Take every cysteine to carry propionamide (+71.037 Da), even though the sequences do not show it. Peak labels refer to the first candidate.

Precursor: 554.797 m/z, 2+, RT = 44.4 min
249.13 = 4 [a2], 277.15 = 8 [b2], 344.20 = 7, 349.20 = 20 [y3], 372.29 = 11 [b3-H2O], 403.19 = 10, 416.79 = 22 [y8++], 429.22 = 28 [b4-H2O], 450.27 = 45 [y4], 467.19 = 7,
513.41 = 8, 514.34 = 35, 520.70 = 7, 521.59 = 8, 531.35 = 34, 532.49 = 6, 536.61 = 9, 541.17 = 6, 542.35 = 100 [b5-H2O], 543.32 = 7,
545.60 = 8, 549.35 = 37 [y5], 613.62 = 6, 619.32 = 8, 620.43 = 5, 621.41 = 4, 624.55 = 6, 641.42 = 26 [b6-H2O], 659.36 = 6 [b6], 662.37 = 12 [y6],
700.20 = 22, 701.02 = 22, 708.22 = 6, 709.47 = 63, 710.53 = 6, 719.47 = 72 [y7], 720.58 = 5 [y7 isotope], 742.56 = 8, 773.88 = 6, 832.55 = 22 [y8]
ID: EFIGIVTSDK
Posterior probability: 99%
Elemental formula: C50H81N11O17; Monoisotopic mass: 1107.5812 Da; Share of listed intensity explained: 57%; Bonds covered: 6 of 9; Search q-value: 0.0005; Measured neutral mass: 1107.579 Da

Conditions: The proteins were cleaved with trypsin. Acquisition details: instrument LTQ Orbitrap Velos, fragmentation CID. MS2 resolution: low (0.5 m/z tolerance).